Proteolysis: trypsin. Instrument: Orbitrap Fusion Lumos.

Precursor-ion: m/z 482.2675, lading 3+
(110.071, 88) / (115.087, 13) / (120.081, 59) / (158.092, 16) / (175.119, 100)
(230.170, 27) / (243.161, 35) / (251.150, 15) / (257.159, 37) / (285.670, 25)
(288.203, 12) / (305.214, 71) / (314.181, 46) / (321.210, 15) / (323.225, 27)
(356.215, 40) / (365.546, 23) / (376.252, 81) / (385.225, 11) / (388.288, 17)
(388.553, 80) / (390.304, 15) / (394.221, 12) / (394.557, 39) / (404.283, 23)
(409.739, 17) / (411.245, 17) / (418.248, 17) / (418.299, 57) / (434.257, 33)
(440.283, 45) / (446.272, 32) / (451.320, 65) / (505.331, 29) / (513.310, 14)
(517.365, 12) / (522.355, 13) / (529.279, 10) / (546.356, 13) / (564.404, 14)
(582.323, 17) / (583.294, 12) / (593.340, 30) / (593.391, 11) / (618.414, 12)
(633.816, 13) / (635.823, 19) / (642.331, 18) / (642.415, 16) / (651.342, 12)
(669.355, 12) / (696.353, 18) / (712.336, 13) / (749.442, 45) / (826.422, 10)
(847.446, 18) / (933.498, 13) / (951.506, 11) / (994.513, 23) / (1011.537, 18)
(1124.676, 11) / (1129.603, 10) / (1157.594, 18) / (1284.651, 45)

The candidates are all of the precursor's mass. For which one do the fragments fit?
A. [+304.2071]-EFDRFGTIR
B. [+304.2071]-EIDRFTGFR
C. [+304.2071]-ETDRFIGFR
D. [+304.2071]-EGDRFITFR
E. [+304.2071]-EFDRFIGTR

Option A.

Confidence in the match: 0.99
Peak assignments: 120.081 imm(F) | 158.092 y1-NH3 | 175.119 y1 | 288.203 y2 | 305.214 whole tag | 434.257 b1 | 446.272 y4 | 593.340 y5 | 696.353 b3 | 749.442 y6 | 847.446 y7-NH3 | 994.513 y8-NH3 | 1011.537 y8 | 1129.603 a7 | 1157.594 b7